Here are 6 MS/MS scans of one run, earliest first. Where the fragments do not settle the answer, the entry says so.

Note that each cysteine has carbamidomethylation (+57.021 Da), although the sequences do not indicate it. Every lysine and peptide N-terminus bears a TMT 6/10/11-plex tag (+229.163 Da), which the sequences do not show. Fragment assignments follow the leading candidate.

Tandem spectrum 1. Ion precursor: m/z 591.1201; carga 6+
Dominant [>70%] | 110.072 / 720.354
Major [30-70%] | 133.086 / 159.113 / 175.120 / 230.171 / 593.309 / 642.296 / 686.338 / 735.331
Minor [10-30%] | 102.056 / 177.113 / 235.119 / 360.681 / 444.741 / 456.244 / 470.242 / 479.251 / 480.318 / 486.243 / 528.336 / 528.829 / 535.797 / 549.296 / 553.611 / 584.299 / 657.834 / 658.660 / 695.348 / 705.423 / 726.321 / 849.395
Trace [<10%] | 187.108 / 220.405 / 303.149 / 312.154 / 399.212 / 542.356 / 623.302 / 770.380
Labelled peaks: 720.35: y6+; 110.07: Imm-H; 159.11: int. VS-CO; 686.34: b11-H3PO4++; 593.31: b9-H3PO4++; 642.30: b9++; 735.33: b11++; 230.17: cleaved tag; 175.12: y1+; 658.66: y15+++; 486.24: y4+; 553.61: y12+++; 479.25: b7-H3PO4++; 657.83: b10-H3PO4++; 444.74: b6++; 360.68: y6++; 102.06: Imm-E; 235.12: int. PH; 535.80: b8-H3PO4++; 726.32: b11-H2O++; 849.40: y7+; 187.11: int. VS; 303.15: y5-H2O++; 312.15: y5++; 623.30: y5+; 399.21: y3+
Putative peptide: SASQERS[Phospho]LDEGVSVEGEKEHEPHSSHR - weak, 55%; alternatively S[Phospho]ASQERSLDEGVSVEGEKEHEPHSSHR - very weak, 35%; alternatively SAS[Phospho]QERSLDEGVSVEGEKEHEPHSSHR - very weak, 10%
The site of the modification is ambiguous.
Organism: Mus musculus | Observed mass: 3540.677 Da

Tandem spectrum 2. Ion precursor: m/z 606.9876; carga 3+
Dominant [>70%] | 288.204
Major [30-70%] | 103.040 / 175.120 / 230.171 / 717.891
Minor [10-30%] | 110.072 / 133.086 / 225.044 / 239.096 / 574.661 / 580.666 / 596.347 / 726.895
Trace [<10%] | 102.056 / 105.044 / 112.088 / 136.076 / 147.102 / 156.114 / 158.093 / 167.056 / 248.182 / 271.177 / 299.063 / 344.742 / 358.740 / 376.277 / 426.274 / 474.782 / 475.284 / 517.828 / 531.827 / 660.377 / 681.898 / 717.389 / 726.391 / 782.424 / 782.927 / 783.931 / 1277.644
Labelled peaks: 288.20: y2+; 230.17: cleaved tag; 175.12: y1+; 271.18: y2-NH3+; 717.39: b8-H3PO4++; 475.28: b4-H3PO4++ isotope; 474.78: b4-H3PO4++; 158.09: y1-NH3+; 112.09: Imm-R-NH3; 136.08: Imm-Y; 102.06: Imm-E; 358.74: b2++
Putative peptide: EKYS[Phospho]LEQDIR - strong, 85%; alternatively other - very weak, 15%
Molecular formula: C71[13C]8H130N17[15N]2O27P | Theoretical neutral mass: 1817.9330 Da | Bonds covered: 3 of 9 | Organism: Mus musculus | Observed mass: 1817.941 Da | Residues the ladder does not order: E1-K2, Y3-D8

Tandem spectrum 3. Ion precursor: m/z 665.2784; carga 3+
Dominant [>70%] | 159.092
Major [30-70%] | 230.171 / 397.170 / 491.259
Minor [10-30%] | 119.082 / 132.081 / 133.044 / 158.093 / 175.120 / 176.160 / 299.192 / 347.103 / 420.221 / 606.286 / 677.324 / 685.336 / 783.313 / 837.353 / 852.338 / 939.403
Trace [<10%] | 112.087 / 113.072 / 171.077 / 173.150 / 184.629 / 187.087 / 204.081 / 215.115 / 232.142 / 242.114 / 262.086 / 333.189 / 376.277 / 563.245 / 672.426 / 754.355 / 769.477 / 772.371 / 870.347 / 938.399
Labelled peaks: 159.09: Imm-W; 491.26: y5+; 230.17: cleaved tag; 397.17: b1+; 606.29: y6+; 837.35: y8+; 175.12: y1+; 677.32: y7+; 133.04: Imm-C(cam); 783.31: b5+; 420.22: y4+; 852.34: b6-H2O+; 158.09: y1-NH3+; 347.10: int. CAD; 685.34: b5-H3PO4+; 563.25: b3-H2O+; 938.40: y9+; 870.35: b6+; 112.09: Imm-R-NH3; 232.14: y2+; 333.19: y3+; 215.12: y2-NH3+; 262.09: int. TC; 772.37: b6-H3PO4+
Putative peptide: S[Phospho]PSSDSWTCADASTGR - very strong, 99%
Molecular formula: C74[13C]4H122N22[15N]O34PS | Theoretical neutral mass: 1992.8087 Da | Bonds covered: 12 of 15 | Organism: Mus musculus | Observed mass: 1992.813 Da | Residues the ladder does not order: P2-D5

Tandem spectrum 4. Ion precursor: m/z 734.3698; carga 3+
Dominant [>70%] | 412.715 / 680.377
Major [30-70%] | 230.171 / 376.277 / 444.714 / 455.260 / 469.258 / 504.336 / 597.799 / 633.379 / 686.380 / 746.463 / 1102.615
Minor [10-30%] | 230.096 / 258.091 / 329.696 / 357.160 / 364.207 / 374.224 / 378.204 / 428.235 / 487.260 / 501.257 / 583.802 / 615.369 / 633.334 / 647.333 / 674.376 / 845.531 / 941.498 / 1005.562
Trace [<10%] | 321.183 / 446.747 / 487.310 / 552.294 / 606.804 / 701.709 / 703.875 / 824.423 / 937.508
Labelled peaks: 230.17: cleaved tag; 444.71: b6-H3PO4++; 746.46: y4+; 633.38: y3+; 504.34: y2+; 1102.62: y7+; 376.28: y1+; 501.26: b7-H3PO4++; 845.53: y5+; 357.16: int. PCV; 1005.56: y6+; 615.37: y3-H2O+; 428.24: b2-CH4SO+; 487.31: y2-NH3+; 701.71: precursor-H3PO4+++
Putative peptide: M[Oxidation]DRGNS[Phospho]LPCVLEQK - very strong, 99%
Molecular formula: C83[13C]8H156N23[15N]2O31PS2 | Theoretical neutral mass: 2200.0787 Da | Bonds covered: 7 of 13 | Organism: Mus musculus | Observed mass: 2200.088 Da | Residues the ladder does not order: M1-L7

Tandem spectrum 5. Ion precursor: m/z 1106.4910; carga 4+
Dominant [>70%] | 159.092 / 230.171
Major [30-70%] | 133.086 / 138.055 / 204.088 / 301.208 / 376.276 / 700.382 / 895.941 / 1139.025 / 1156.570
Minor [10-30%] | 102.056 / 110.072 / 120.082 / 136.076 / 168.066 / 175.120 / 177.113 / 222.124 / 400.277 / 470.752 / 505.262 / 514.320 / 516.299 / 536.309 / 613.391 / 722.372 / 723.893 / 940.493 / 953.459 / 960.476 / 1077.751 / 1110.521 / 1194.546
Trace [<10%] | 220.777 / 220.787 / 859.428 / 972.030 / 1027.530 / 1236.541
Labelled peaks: 230.17: cleaved tag; 159.09: Imm-W; 1139.03: y17++; 895.94: y12++; 1156.57: b9-H3PO4+; 301.21: b1+; 376.28: y1+; 110.07: Imm-H; 722.37: y4+; 102.06: Imm-E; 723.89: y8++; 536.31: y2+; 514.32: b3+; 940.49: b7-H3PO4+; 400.28: b2+; 120.08: Imm-F; 960.48: y6+; 1110.52: y16++; 953.46: y13++; 613.39: b4+; 1194.55: y18-NH3++; 1236.54: b9-H2O+; 859.43: y5+; 1027.53: b8-H3PO4+
Putative peptide: AVNVS[Phospho]EESEWTENSFQGGQEDGGDDKETHGECK - very strong, 98%
Molecular formula: C172[13C]12H280N46[15N]3O73PS | Theoretical neutral mass: 4421.9476 Da | Bonds covered: 14 of 32 | Organism: Mus musculus | Observed mass: 4421.935 Da | Residues the ladder does not order: S5-Q16, G18-E20, G22-D25, K26-E27, G30-E31

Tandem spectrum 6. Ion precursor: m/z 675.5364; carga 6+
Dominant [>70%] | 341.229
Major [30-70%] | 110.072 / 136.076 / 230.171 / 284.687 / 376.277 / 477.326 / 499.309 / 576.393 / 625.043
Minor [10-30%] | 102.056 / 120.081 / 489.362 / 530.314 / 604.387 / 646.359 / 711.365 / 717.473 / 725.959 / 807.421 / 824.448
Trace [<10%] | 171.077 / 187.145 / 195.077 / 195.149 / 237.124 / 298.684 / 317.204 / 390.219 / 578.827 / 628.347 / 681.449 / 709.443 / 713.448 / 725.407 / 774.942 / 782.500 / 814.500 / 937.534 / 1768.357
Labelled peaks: 376.28: y1+; 499.31: b3-H3PO4+; 230.17: cleaved tag; 477.33: y2+; 110.07: Imm-H; 576.39: y3+; 136.08: Imm-Y; 807.42: b5+; 646.36: y10++; 102.06: Imm-E; 530.31: int. GKD; 725.96: b10-H3PO4++; 774.94: b10++; 709.44: b5-H3PO4+; 725.41: b9++; 713.45: y4+; 782.50: b11-H3PO4++; 317.20: b1+; 814.50: y5+
Putative peptide: SLS[Phospho]PIIGKDVLTSTYGATAETLSTSTTTHVTK - strong, 90%
Molecular formula: C166[13C]12H299N39[15N]3O61P | Theoretical neutral mass: 4047.1637 Da | Bonds covered: 10 of 31 | Organism: Mus musculus | Observed mass: 4047.175 Da | Residues the ladder does not order: L2-I5, I6-D9, L11-L22, S23-T27

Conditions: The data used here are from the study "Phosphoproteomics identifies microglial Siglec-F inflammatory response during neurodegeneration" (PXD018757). Organism of origin: Mus musculus. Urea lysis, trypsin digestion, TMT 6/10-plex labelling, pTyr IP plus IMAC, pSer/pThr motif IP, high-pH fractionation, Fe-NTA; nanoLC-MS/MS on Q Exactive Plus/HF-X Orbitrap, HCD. Conditions of this sample: method: TMT labelled, phosphopeptide enrichment, LC-MS/MS. Proteins were digested with trypsin. The fragments were produced by HCD.